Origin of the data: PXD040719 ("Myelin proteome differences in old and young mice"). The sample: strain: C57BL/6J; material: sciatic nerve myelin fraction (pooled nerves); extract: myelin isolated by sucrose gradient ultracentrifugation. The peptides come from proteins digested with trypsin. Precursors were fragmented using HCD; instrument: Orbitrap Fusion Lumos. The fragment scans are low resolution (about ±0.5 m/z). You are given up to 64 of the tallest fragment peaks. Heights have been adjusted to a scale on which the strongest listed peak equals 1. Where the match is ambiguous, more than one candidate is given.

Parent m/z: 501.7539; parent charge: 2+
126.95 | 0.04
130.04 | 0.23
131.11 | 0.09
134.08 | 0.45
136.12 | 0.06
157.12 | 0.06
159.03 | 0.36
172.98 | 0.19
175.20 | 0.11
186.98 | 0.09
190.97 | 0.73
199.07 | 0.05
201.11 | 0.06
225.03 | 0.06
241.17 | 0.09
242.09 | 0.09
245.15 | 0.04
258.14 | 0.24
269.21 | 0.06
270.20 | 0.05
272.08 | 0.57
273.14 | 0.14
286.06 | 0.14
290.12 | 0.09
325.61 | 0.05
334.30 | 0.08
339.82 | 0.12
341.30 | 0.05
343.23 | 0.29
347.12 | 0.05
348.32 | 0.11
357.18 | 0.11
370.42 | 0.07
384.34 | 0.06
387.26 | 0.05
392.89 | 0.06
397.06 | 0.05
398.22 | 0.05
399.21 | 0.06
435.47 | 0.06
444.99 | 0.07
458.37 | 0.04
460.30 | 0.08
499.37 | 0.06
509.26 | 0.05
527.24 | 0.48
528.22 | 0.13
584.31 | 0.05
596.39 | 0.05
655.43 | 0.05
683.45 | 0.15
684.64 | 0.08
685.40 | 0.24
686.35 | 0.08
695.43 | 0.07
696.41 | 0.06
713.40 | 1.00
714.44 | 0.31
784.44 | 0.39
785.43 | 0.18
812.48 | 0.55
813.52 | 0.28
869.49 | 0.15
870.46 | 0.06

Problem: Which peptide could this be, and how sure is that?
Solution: ERIQWVGD [0.99]

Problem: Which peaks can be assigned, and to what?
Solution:
y1 134.08
immonium W 159.03
y2 190.97
a2 258.14
b2-NH3 269.21
b2 286.06
y3 290.12
b5++ 357.18
b3 399.21
a4 499.37
b4-H2O 509.26
b4 527.24
b4 M+1 528.22
a5 685.40
b5-H2O 695.43
b5 713.40
b5 M+1 714.44
b6 812.48
b6 M+1 813.52
b7 869.49
b7 M+1 870.46

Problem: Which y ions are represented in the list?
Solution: y1, y2 and y3.

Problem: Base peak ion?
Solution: m/z: 713.40 | Ion: b5 | Description: the first 5 residues (ERIQW), charge 1+